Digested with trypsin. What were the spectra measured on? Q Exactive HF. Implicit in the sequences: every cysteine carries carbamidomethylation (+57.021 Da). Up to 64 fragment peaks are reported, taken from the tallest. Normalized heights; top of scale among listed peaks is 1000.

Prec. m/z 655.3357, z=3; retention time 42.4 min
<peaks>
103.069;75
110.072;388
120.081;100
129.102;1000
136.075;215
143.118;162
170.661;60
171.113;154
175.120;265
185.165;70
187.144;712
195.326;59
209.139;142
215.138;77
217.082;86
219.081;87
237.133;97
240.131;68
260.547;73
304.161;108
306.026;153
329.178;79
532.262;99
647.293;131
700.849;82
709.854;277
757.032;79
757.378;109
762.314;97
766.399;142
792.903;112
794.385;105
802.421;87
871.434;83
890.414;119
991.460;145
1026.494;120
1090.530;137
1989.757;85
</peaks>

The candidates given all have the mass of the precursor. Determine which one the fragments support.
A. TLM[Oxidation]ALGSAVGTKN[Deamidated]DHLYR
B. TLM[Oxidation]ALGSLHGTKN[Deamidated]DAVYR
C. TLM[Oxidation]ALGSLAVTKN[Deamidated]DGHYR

C
b and y ions matched to peaks: 5 for A, 4 for B and 10 for C.

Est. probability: 99%
Identified fragments: 110.072 imm(H), 136.075 imm(Y), 143.118 int(LG-CO), 171.113 int(LG), 175.120 y(1)+, 187.144 a(2)+, 215.138 b(2)+, 219.081 int(M[Oxidation]A), 532.262 y(4)+, 647.293 y(5)+, 700.849 y(13)-H2O++, 709.854 y(13)++, 757.378 y(14)-H2O++, 762.314 y(6)+, 766.399 y(14)++, 792.903 y(15)-H2O++, 890.414 y(7)+, 991.460 y(8)+, 1090.530 y(9)+